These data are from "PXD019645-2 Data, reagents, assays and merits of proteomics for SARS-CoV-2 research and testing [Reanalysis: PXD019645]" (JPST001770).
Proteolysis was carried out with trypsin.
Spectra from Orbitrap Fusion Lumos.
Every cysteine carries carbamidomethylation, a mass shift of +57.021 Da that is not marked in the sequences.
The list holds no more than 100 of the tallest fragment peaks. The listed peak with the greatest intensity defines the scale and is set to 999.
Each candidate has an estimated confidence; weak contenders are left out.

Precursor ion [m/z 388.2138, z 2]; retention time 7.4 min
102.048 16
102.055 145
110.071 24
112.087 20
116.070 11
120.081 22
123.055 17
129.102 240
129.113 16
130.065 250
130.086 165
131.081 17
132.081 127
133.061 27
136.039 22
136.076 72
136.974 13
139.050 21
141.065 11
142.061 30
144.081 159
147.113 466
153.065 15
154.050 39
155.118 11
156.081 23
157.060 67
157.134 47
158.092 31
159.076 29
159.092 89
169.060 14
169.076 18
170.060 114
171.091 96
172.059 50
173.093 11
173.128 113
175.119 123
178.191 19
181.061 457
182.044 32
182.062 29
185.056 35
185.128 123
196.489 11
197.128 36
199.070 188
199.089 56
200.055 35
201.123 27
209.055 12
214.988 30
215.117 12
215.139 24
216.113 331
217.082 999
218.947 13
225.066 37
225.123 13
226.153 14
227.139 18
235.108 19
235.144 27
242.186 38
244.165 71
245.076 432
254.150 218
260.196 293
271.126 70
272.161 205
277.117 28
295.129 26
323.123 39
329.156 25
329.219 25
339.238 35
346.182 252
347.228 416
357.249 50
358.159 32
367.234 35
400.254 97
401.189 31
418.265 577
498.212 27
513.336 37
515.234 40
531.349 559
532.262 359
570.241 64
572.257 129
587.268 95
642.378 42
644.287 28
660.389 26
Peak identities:
147.113 y1 +K
260.196 y2 +L
347.228 y3 +S
418.265 y4 +A
531.349 y5 +L
660.389 y6 +E
245.076 b2 +DE
358.159 b3 +L
129.102 y1-H2O
130.086 y1-NH3
242.186 y2-H2O
329.219 y3-H2O
400.254 y4-H2O
201.123 y4-NH3++
513.336 y5-H2O
642.378 y6-H2O
217.082 a2
131.081 int AS-CO
141.065 int AS-H2O
157.134 int LA-CO
159.076 int AS
185.128 int LA
254.150 int LAS-H2O
272.161 int LAS
102.055 imm. E
Suggested sequence: DELASLK - 99%
Mods: none; Chemical formula: C33H58N8O13; Matched intensity: 54%; Neutral mass: 774.413 Da; Order not fixed by the main ion series: none